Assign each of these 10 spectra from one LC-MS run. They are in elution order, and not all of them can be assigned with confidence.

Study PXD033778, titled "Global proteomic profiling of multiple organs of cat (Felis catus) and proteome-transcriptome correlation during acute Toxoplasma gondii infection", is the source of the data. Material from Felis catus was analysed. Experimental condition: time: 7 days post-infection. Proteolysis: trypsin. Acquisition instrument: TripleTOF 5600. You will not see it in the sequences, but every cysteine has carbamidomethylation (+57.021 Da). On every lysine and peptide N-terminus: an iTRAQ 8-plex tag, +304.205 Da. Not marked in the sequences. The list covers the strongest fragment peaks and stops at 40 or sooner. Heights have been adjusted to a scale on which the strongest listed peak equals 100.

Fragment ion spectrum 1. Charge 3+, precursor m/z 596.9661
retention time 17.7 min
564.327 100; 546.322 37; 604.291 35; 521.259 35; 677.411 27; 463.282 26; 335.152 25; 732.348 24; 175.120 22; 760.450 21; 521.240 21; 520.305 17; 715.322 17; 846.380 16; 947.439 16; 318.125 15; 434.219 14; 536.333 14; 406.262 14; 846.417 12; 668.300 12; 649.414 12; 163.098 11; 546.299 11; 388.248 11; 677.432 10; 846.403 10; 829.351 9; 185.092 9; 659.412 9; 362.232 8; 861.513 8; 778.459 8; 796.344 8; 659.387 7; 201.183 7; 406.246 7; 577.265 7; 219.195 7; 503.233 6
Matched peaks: 175.12 [y1], 318.13 [y2-NH3], 335.15 [y2], 406.26 [b1], 434.22 [y3], 463.28 [b2], 503.23 [y4-H2O], 521.26 [y4], 536.33 [a3], 546.32 [b3-H2O], 564.33 [b3], 604.29 [y10-H2O++], 659.41 [b4-H2O], 677.41 [b4], 732.35 [y6-CH4SO], 760.45 [b5-H2O], 778.46 [b5], 796.34 [y6], 861.51 [b6-H2O], 947.44 [y8-CH4SO]
Proposed peptide: TGTLTTNQM[+15.9949]SVCR
Match confidence: 99%
Explained intensity: 68% | Bond coverage: 10 of 12 | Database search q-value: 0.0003

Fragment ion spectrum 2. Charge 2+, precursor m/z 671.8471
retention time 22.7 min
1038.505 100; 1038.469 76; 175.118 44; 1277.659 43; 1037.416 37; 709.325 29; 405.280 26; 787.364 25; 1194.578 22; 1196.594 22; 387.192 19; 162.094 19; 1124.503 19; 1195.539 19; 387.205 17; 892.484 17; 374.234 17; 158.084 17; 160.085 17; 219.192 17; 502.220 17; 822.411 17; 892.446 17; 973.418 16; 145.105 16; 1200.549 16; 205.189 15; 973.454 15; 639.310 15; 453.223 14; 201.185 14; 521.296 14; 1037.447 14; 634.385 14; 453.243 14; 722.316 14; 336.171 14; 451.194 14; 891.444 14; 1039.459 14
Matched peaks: 175.12 [y1], 521.30 [b2], 709.33 [y6], 822.41 [y7], 892.48 [b6]
Proposed peptide: SELSGNFER
Match confidence: 90%
Explained intensity: 14% | Bond coverage: 4 of 8 | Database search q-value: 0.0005

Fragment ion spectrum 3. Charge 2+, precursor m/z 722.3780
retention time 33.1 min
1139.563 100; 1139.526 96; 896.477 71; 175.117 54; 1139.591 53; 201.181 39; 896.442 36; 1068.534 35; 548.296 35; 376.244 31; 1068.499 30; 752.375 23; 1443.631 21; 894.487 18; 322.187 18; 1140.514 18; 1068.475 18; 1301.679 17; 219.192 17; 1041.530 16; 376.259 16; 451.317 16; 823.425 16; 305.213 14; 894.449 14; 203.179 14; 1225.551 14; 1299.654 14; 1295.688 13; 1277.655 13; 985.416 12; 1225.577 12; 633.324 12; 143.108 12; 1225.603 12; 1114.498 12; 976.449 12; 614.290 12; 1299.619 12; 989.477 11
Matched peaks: 175.12 [y1], 376.24 [b1], 548.30 [b3], 752.38 [b5], 823.43 [b6], 894.45 [b7], 896.48 [y8], 1041.53 [b8], 1068.50 [y10]
Proposed peptide: AGDFGAAFVER
Match confidence: 99%
Explained intensity: 29% | Bond coverage: 7 of 10 | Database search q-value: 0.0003

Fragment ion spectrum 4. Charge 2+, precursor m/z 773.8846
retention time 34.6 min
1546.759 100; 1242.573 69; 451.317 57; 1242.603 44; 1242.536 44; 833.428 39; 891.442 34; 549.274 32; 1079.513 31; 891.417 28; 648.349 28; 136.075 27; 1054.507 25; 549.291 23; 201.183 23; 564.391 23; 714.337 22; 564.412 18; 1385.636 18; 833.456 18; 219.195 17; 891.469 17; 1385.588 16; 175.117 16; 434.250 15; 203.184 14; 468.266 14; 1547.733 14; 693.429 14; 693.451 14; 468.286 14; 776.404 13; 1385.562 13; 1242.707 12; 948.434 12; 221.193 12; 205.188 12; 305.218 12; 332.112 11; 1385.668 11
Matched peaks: 136.08 [imm. Y], 175.12 [y1], 714.34 [b3], 833.43 [y7], 1079.51 [y9], 1546.76 [precursor]
Proposed peptide: YMDAWNTVSR
Match confidence: 90%
Explained intensity: 24% | Bond coverage: 3 of 9 | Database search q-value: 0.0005

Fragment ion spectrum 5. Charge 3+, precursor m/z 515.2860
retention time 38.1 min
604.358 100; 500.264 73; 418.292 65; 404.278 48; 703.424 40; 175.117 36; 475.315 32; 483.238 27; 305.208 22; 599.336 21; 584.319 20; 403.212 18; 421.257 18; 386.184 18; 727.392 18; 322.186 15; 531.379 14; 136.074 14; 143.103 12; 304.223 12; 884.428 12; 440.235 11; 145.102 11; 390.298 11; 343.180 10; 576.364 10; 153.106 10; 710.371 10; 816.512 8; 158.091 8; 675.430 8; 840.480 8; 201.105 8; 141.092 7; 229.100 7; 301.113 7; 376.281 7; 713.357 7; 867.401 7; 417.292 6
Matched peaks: 136.07 [imm. Y], 158.09 [y1-NH3], 175.12 [y1], 301.11 [int. EGN], 322.19 [y2], 390.30 [a1], 418.29 [b1], 421.26 [y3], 531.38 [b2], 584.32 [y4], 713.36 [y5], 867.40 [y7-NH3], 884.43 [y7]
Proposed peptide: LLEGNEYVFR
Match confidence: 50%
Other possibilities: LIEGNEYVFR (50%)
These differ only by I and L, which have the same mass.

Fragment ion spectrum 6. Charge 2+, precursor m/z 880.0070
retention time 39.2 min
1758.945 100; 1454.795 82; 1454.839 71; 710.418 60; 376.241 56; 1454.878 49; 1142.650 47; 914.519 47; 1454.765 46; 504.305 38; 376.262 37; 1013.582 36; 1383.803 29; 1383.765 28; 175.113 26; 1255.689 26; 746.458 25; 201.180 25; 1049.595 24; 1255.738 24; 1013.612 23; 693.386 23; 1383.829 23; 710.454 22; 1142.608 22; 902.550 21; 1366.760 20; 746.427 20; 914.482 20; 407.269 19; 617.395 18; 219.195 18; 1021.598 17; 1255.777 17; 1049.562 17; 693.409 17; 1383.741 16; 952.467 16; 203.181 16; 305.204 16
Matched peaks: 504.31 [b2], 617.40 [b3], 693.39 [y6-NH3], 710.42 [y6], 746.43 [b4], 914.52 [y8], 1013.58 [y9], 1021.60 [a7], 1049.60 [b7], 1142.61 [y10], 1255.69 [y11], 1366.76 [y12-NH3], 1383.77 [y12]
Proposed peptide: AQLEVGFPPIVER
Match confidence: 99%
Explained intensity: 30% | Bond coverage: 6 of 12 | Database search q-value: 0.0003

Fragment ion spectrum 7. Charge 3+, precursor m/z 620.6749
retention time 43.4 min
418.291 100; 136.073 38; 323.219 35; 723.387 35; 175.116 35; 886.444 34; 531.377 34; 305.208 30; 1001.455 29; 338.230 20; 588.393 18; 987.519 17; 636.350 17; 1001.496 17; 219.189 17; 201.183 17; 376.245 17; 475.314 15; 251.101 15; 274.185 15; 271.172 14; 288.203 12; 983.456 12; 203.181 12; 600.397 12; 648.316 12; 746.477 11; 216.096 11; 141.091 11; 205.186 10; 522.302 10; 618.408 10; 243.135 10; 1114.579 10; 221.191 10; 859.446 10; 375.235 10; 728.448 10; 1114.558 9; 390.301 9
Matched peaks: 136.07 [imm. Y], 175.12 [y1], 216.10 [int. SQ], 251.10 [int. YS], 271.17 [y2-NH3], 288.20 [y2], 375.24 [y3], 390.30 [a1], 418.29 [b1], 522.30 [y4], 531.38 [b2], 600.40 [b3-H2O], 618.41 [b3], 636.35 [y5], 723.39 [y6], 728.45 [b4-H2O], 746.48 [b4], 886.44 [y7], 983.46 [y8-H2O], 1001.46 [y8], 1114.56 [y9]
Proposed peptide: IISQLDYSNFSIR
Match confidence: 99%
Explained intensity: 61% | Bond coverage: 12 of 12 | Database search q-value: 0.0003

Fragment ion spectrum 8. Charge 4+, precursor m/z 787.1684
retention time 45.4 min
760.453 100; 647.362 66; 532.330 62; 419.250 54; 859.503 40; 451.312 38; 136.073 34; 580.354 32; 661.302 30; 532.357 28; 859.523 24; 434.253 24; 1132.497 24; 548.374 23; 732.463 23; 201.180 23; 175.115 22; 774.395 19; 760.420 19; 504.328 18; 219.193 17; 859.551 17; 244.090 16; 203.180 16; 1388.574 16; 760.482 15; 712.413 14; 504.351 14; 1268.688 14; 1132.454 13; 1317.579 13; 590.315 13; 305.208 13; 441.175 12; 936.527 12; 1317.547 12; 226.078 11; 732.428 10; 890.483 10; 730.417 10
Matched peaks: 136.07 [imm. Y], 305.21 [intact tag], 419.25 [b1], 451.31 [y1], 532.33 [b2], 580.35 [y2], 712.41 [b4-H2O], 936.53 [y5]
Proposed peptide: NIPTVNENLENYYLEVNELEK
Match confidence: 90%
Explained intensity: 27% | Bond coverage: 5 of 20 | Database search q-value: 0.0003

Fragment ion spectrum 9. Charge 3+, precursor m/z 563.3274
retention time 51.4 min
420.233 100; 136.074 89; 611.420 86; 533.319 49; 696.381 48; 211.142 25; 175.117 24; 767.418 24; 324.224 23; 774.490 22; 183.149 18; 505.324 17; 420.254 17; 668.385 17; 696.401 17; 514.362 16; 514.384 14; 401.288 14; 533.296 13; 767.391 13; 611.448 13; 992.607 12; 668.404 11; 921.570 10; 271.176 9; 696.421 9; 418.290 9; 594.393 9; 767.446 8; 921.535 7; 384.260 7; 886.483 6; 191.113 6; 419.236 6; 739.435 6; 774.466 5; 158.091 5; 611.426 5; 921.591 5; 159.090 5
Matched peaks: 136.07 [imm. Y], 158.09 [y1-NH3], 175.12 [y1], 183.15 [int. PL-CO], 211.14 [int. PL], 271.18 [y2-NH3], 324.22 [int. PLL], 384.26 [y3-NH3], 401.29 [y3], 420.23 [b1], 505.32 [a2], 514.36 [y4], 533.32 [b2], 594.39 [y5-NH3], 611.43 [y5], 668.39 [a3], 696.38 [b3], 767.42 [b4], 774.49 [y6], 921.57 [y7], 992.61 [y8]
Proposed peptide: DLYAFYPLLIR
Match confidence: 99%
Explained intensity: 68% | Bond coverage: 9 of 10 | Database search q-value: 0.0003

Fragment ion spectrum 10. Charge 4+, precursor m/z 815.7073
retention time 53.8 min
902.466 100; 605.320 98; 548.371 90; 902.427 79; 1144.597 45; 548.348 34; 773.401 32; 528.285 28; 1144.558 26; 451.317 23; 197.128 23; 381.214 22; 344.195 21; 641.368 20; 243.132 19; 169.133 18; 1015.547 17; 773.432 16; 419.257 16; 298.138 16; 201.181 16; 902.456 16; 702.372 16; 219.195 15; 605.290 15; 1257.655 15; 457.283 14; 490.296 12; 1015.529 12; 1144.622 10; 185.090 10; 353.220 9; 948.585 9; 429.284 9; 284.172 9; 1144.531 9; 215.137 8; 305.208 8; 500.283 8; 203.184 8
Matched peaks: 298.14 [int. PAE], 344.20 [int. PVF], 381.21 [int. VPSP], 419.26 [b1], 451.32 [y1], 457.28 [int. PVFI], 490.30 [b2], 528.29 [int. PSPVF], 548.37 [y2], 605.32 [b3], 641.37 [int. PSPVFI], 702.37 [b4], 773.40 [b5], 902.46 [b6], 948.59 [y6], 1015.53 [b7], 1144.60 [b8], 1257.66 [b9]
Proposed peptide: NADPAELELMVPSPVFILAAESLPK
Match confidence: 99%
Explained intensity: 52% | Bond coverage: 12 of 24 | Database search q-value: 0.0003